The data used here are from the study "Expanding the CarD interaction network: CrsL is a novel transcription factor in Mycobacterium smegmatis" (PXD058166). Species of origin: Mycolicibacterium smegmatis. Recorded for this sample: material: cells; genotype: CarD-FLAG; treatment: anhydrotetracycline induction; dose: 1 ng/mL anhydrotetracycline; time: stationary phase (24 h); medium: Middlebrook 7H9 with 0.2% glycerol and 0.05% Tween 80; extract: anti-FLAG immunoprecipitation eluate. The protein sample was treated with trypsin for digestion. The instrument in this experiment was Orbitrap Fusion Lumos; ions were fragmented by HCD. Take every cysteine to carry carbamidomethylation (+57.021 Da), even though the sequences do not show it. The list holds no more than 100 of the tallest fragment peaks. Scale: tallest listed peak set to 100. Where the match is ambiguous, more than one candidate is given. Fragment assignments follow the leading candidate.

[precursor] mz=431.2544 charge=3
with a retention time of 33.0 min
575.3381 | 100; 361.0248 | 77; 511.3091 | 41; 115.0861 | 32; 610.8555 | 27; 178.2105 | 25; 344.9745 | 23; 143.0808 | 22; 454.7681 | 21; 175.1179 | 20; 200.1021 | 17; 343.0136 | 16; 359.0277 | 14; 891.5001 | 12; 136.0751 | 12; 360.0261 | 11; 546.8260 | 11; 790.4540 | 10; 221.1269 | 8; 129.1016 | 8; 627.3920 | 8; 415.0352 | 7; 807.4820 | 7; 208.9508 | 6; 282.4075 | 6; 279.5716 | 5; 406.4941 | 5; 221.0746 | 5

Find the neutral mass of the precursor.
1290.741 Da, i.e. (m/z − 1.00728) × 3.

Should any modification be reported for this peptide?
The answer is no.

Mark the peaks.
y1 = 175.1179, y6 = 807.4820, y7(2+) = 454.7681, y8(2+) = 511.3091, y9(2+) = 546.8260, y10(2+) = 575.3381, y11(2+) = 610.8555, b2 = 143.0808, b3 = 200.1021, y5-NH3 = 627.3920, y6-NH3 = 790.4540, y7-NH3 = 891.5001, a2 = 115.0861, imm. Y = 136.0751

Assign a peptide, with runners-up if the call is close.
1) AAGALTYSLLRR | 99%

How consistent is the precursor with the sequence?
We calculate m/z 431.2542, so the error is +0.4 ppm.

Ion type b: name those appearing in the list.
b2 and b3.

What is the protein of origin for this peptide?
Morphological differentiation-associated protein (MSMEG_6173, A0R5F5), residues 279 to 290; number of other genes with the same peptide: 1.

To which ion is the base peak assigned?
m/z 575.3381 is assigned as y10(2+), that is, the last 10 residues (GALTYSLLRR), charge 2+.